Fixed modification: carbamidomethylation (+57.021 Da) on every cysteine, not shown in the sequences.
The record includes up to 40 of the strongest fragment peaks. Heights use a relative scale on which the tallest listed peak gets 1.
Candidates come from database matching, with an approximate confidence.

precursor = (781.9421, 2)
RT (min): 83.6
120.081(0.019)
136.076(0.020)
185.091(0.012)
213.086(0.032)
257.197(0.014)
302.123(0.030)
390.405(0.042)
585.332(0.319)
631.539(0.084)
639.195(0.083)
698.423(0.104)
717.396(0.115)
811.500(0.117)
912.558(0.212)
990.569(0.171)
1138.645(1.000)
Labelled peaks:
| m/z | ion |
|---|---|
| 585.332 | y5+ |
| 698.423 | y6+ |
| 811.500 | y7+ |
| 912.558 | y8+ |
| 1138.645 | y10+ |
| 185.091 | internal PD-CO |
| 213.086 | internal PD |
Call: IVPDPETLLPEALR (prob. 0.90)
PTMs: none
Calculated monoisotopic mass: 1561.8716 Da
Precursor error: -1.2 ppm
Share of listed intensity explained: 76%
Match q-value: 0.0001
Measured neutral mass: 1561.870 Da
Order taken from the database: I1-D4, P5-E6, P10-R14

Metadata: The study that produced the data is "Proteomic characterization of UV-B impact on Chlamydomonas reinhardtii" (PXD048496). Sample from Chlamydomonas reinhardtii. Sample conditions: material: cells, membrane-enriched pellet; treatment: UV-B; time: 16 h; medium: High Salt Medium. Protease used: trypsin. Spectra from Q Exactive HF.